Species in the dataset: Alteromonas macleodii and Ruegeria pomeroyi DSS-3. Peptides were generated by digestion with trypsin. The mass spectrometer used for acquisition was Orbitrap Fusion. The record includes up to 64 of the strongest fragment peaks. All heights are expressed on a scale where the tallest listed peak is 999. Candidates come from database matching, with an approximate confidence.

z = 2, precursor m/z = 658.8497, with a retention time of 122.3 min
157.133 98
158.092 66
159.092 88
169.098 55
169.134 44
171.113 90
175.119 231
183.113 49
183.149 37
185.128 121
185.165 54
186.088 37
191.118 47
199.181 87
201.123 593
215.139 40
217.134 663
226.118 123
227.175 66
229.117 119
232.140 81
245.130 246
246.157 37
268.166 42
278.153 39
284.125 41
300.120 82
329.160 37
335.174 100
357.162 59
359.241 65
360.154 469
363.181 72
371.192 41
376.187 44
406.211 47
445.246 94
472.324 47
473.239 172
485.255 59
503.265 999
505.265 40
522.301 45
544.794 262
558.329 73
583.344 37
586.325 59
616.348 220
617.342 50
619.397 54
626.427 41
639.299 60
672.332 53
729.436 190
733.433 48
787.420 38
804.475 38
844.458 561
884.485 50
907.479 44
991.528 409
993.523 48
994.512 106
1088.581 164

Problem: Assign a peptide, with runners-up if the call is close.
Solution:
- DIPFDLLPAGMK, 99%

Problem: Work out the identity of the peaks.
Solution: 169.098 internal PA; 199.181 internal LL-CO; 201.123 a2; 217.134 internal PF-CO; 226.118 internal PAG; 227.175 internal LL; 229.117 b2; 245.130 internal PF; 278.153 y2; 335.174 y3; 357.162 internal PAGM; 360.154 internal PFD; 376.187 internal FDL; 406.211 y4; 445.246 a4; 473.239 b4; 503.265 y5; 544.794 y10++; 586.325 internal PFDLL; 616.348 y6; 729.436 y7; 844.458 y8; 991.528 y9; 1088.581 y10

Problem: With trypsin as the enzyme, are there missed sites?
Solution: Missed sites: 0.

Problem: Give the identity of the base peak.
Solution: The peak at m/z 503.265 is y5: the last 5 residues (PAGMK), charge 1+.